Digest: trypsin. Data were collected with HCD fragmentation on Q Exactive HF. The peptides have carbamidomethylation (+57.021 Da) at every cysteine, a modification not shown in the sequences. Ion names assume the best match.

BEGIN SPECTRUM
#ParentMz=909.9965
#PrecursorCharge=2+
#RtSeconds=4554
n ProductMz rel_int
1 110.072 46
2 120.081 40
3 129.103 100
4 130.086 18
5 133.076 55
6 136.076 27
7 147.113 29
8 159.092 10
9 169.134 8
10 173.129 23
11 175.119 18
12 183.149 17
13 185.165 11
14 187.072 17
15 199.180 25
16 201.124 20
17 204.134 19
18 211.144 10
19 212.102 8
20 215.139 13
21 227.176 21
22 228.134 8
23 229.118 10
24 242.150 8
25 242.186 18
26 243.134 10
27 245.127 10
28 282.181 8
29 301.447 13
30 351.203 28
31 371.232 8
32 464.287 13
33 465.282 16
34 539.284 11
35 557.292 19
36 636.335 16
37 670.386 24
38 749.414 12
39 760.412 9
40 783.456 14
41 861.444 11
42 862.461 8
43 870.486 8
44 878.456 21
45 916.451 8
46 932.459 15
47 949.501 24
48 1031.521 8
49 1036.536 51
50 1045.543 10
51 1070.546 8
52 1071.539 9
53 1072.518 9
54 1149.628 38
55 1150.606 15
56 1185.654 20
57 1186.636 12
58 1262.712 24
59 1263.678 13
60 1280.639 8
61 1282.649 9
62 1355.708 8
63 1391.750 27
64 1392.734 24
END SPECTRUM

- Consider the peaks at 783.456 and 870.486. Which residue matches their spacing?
  The match is serine (S): gap 87.030, residue mass 87.032.

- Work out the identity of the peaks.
  129.10: y1-H2O
1036.54: y10
120.08: immonium F
1149.63: y11
147.11: y1
351.20: y3
1391.75: y13
199.18: internal LL-CO
1262.71: y12
949.50: y9
670.39: b6
173.13: internal LS-CO
227.18: internal LL
878.46: y8
201.12: internal LS
204.13: y2
557.29: b5
242.19: internal LK
130.09: y1-NH3
187.07: b2
636.34: y6
932.46: y9-NH3
783.46: b7
464.29: y4
215.14: internal EL-CO
749.41: y7
539.28: b5-H2O
861.44: y8-NH3
243.13: internal EL
229.12: internal DI
760.41: y14++
1355.71: b13
371.23: internal ELK
870.49: b8

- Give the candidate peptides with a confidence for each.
  GELKELLSAELGDIFGK - 0.99

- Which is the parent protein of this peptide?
  Protein S100 (icn, Q6XG62), residues 33 to 49.

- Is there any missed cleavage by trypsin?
  Yes, 1; the enzyme did not cut after K4.